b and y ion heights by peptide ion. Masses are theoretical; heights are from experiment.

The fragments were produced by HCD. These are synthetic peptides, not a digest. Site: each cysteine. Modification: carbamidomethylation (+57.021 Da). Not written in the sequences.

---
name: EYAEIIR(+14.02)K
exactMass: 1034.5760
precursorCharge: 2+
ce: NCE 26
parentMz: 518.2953
peak_list:
- {mz: 147.113, intensity: 60, ann: "y1+"}
- {mz: 272.202, intensity: 10, ann: "y4++"}
- {mz: 293.113, intensity: 260, ann: "b2+"}
- {mz: 317.230, intensity: 130, ann: "y2+"}
- {mz: 336.724, intensity: 120, ann: "y5++"}
- {mz: 364.150, intensity: 100, ann: "b3+"}
- {mz: 372.242, intensity: 440, ann: "y6++"}
- {mz: 430.314, intensity: 360, ann: "y3+"}
- {mz: 453.774, intensity: 270, ann: "y7++"}
- {mz: 493.193, intensity: 50, ann: "b4+"}
- {mz: 543.398, intensity: 519, ann: "y4+"}
- {mz: 606.277, intensity: 30, ann: "b5+"}
- {mz: 672.440, intensity: 509, ann: "y5+"}
- {mz: 743.477, intensity: 999, ann: "y6+"}
- {mz: 889.478, intensity: 60, ann: "b7+"}
- {mz: 906.541, intensity: 20, ann: "y7+"}

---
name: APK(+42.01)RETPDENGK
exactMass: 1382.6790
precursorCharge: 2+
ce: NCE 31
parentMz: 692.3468
peak_list:
- {mz: 147.113, intensity: 120, ann: "y1+"}
- {mz: 204.134, intensity: 569, ann: "y2+"}
- {mz: 318.177, intensity: 440, ann: "y3+"}
- {mz: 447.220, intensity: 380, ann: "y4+"}
- {mz: 533.762, intensity: 90, ann: "b9++"}
- {mz: 590.783, intensity: 100, ann: "b10++"}
- {mz: 624.346, intensity: 90, ann: "b5+"}
- {mz: 656.828, intensity: 250, ann: "y11++"}
- {mz: 659.299, intensity: 430, ann: "y6+"}
- {mz: 725.394, intensity: 619, ann: "b6+"}
- {mz: 937.474, intensity: 999, ann: "b8+"}
- {mz: 1066.516, intensity: 539, ann: "b9+"}
- {mz: 1180.559, intensity: 430, ann: "b10+"}
- {mz: 1237.581, intensity: 210, ann: "b11+"}

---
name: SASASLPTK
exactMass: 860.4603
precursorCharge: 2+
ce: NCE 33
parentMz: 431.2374
peak_list:
- {mz: 147.113, intensity: 160, ann: "y1+"}
- {mz: 159.076, intensity: 490, ann: "b2+"}
- {mz: 246.108, intensity: 150, ann: "b3+"}
- {mz: 248.160, intensity: 110, ann: "y2+"}
- {mz: 345.213, intensity: 999, ann: "y3+"}
- {mz: 458.297, intensity: 90, ann: "y4+"}
- {mz: 545.329, intensity: 230, ann: "y5+"}
- {mz: 616.366, intensity: 160, ann: "y6+"}
- {mz: 703.398, intensity: 490, ann: "y7+"}
- {mz: 774.436, intensity: 20, ann: "y8+"}

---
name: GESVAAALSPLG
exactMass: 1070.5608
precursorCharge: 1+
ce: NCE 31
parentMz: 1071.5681
peak_list:
- {mz: 187.071, intensity: 110, ann: "b2+"}
- {mz: 274.103, intensity: 240, ann: "b3+"}
- {mz: 286.176, intensity: 999, ann: "y3+"}
- {mz: 373.208, intensity: 500, ann: "y4+"}
- {mz: 444.209, intensity: 160, ann: "b5+"}
- {mz: 515.246, intensity: 300, ann: "b6+"}
- {mz: 557.329, intensity: 90, ann: "y6+"}
- {mz: 586.283, intensity: 509, ann: "b7+"}
- {mz: 699.367, intensity: 290, ann: "b8+"}
- {mz: 786.399, intensity: 310, ann: "b9+"}

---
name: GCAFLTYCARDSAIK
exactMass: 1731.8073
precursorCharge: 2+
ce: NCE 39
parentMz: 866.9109
peak_list:
- {mz: 147.113, intensity: 500, ann: "y1+"}
- {mz: 218.059, intensity: 769, ann: "b2+"}
- {mz: 260.197, intensity: 110, ann: "y2+"}
- {mz: 289.096, intensity: 999, ann: "b3+"}
- {mz: 331.234, intensity: 30, ann: "y3+"}
- {mz: 418.266, intensity: 110, ann: "y4+"}
- {mz: 436.165, intensity: 70, ann: "b4+"}
- {mz: 533.293, intensity: 40, ann: "y5+"}
- {mz: 549.249, intensity: 30, ann: "b5+"}
- {mz: 689.394, intensity: 40, ann: "y6+"}
- {mz: 760.431, intensity: 80, ann: "y7+"}
- {mz: 920.462, intensity: 180, ann: "y8+"}
- {mz: 1083.525, intensity: 280, ann: "y9+"}
- {mz: 1184.573, intensity: 490, ann: "y10+"}
- {mz: 1297.657, intensity: 260, ann: "y11+"}
- {mz: 1315.556, intensity: 40, ann: "b11+"}
- {mz: 1402.588, intensity: 20, ann: "b12+"}
- {mz: 1444.725, intensity: 100, ann: "y12+"}
- {mz: 1473.625, intensity: 30, ann: "b13+"}
- {mz: 1515.762, intensity: 60, ann: "y13+"}

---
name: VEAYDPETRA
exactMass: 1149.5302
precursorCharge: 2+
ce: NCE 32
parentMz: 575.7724
peak_list:
- {mz: 229.118, intensity: 460, ann: "b2+"}
- {mz: 287.153, intensity: 50, ann: "y5++"}
- {mz: 300.155, intensity: 160, ann: "b3+"}
- {mz: 344.667, intensity: 10, ann: "y6++"}
- {mz: 347.204, intensity: 100, ann: "y3+"}
- {mz: 476.246, intensity: 20, ann: "y4+"}
- {mz: 573.299, intensity: 999, ann: "y5+"}
- {mz: 688.326, intensity: 190, ann: "y6+"}
- {mz: 851.389, intensity: 190, ann: "y7+"}
- {mz: 922.427, intensity: 480, ann: "y8+"}
- {mz: 1051.469, intensity: 90, ann: "y9+"}

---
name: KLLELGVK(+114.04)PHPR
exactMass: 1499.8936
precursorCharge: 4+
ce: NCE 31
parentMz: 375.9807
peak_list:
- {mz: 175.119, intensity: 50, ann: "y1+"}
- {mz: 205.119, intensity: 10, ann: "y3++"}
- {mz: 242.186, intensity: 40, ann: "b2+"}
- {mz: 253.645, intensity: 50, ann: "y4++"}
- {mz: 272.172, intensity: 280, ann: "y2+"}
- {mz: 283.168, intensity: 60, ann: "y6+++"}
- {mz: 302.175, intensity: 10, ann: "y7+++"}
- {mz: 355.270, intensity: 140, ann: "b3+"}
- {mz: 374.714, intensity: 210, ann: "y5++"}
- {mz: 409.231, intensity: 120, ann: "y3+"}
- {mz: 424.248, intensity: 90, ann: "y6++"}
- {mz: 452.759, intensity: 210, ann: "y7++"}
- {mz: 484.313, intensity: 200, ann: "b4+"}
- {mz: 506.283, intensity: 999, ann: "y4+"}
- {mz: 509.301, intensity: 50, ann: "y8++"}
- {mz: 597.397, intensity: 10, ann: "b5+"}
- {mz: 748.421, intensity: 120, ann: "y5+"}
- {mz: 904.511, intensity: 10, ann: "y7+"}

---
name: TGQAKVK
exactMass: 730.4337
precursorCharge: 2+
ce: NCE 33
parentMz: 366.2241
peak_list:
- {mz: 147.113, intensity: 999, ann: "y1+"}
- {mz: 159.076, intensity: 599, ann: "b2+"}
- {mz: 246.181, intensity: 509, ann: "y2+"}
- {mz: 287.135, intensity: 230, ann: "b3+"}
- {mz: 287.190, intensity: 50, ann: "y5++"}
- {mz: 315.700, intensity: 250, ann: "y6++"}
- {mz: 358.172, intensity: 120, ann: "b4+"}
- {mz: 374.276, intensity: 340, ann: "y3+"}
- {mz: 445.313, intensity: 899, ann: "y4+"}
- {mz: 573.372, intensity: 280, ann: "y5+"}
- {mz: 585.336, intensity: 70, ann: "b6+"}
- {mz: 630.393, intensity: 989, ann: "y6+"}

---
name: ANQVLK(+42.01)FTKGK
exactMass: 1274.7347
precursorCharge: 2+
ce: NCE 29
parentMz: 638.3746
peak_list:
- {mz: 147.113, intensity: 110, ann: "y1+"}
- {mz: 186.087, intensity: 200, ann: "b2+"}
- {mz: 204.134, intensity: 250, ann: "y2+"}
- {mz: 314.146, intensity: 569, ann: "b3+"}
- {mz: 332.229, intensity: 130, ann: "y3+"}
- {mz: 413.214, intensity: 230, ann: "b4+"}
- {mz: 433.277, intensity: 210, ann: "y4+"}
- {mz: 481.805, intensity: 20, ann: "y8++"}
- {mz: 526.298, intensity: 100, ann: "b5+"}
- {mz: 545.835, intensity: 220, ann: "y9++"}
- {mz: 580.345, intensity: 380, ann: "y5+"}
- {mz: 602.856, intensity: 240, ann: "y10++"}
- {mz: 696.404, intensity: 60, ann: "b6+"}
- {mz: 750.451, intensity: 500, ann: "y6+"}
- {mz: 863.535, intensity: 999, ann: "y7+"}
- {mz: 962.603, intensity: 559, ann: "y8+"}
- {mz: 1090.662, intensity: 200, ann: "y9+"}
- {mz: 1129.636, intensity: 30, ann: "b10+"}

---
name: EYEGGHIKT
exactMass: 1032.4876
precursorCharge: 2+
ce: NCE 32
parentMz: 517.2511
peak_list:
- {mz: 120.066, intensity: 320, ann: "y1+"}
- {mz: 248.160, intensity: 619, ann: "y2+"}
- {mz: 249.655, intensity: 30, ann: "y4++"}
- {mz: 278.166, intensity: 20, ann: "y5++"}
- {mz: 293.113, intensity: 290, ann: "b2+"}
- {mz: 306.677, intensity: 140, ann: "y6++"}
- {mz: 361.245, intensity: 160, ann: "y3+"}
- {mz: 371.198, intensity: 90, ann: "y7++"}
- {mz: 452.730, intensity: 140, ann: "y8++"}
- {mz: 457.722, intensity: 150, ann: "b8++"}
- {mz: 498.303, intensity: 140, ann: "y4+"}
- {mz: 555.325, intensity: 150, ann: "y5+"}
- {mz: 612.346, intensity: 969, ann: "y6+"}
- {mz: 673.258, intensity: 170, ann: "b6+"}
- {mz: 741.389, intensity: 999, ann: "y7+"}
- {mz: 786.342, intensity: 70, ann: "b7+"}
- {mz: 904.452, intensity: 130, ann: "y8+"}
- {mz: 914.437, intensity: 60, ann: "b8+"}

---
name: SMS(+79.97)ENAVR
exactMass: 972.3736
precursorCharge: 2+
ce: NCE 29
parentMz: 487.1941
peak_list:
- {mz: 175.119, intensity: 430, ann: "y1+"}
- {mz: 219.080, intensity: 450, ann: "b2+"}
- {mz: 274.187, intensity: 220, ann: "y2+"}
- {mz: 345.224, intensity: 380, ann: "y3+"}
- {mz: 386.078, intensity: 60, ann: "b3+"}
- {mz: 443.678, intensity: 80, ann: "y7++"}
- {mz: 459.267, intensity: 919, ann: "y4+"}
- {mz: 588.310, intensity: 539, ann: "y5+"}
- {mz: 755.308, intensity: 999, ann: "y6+"}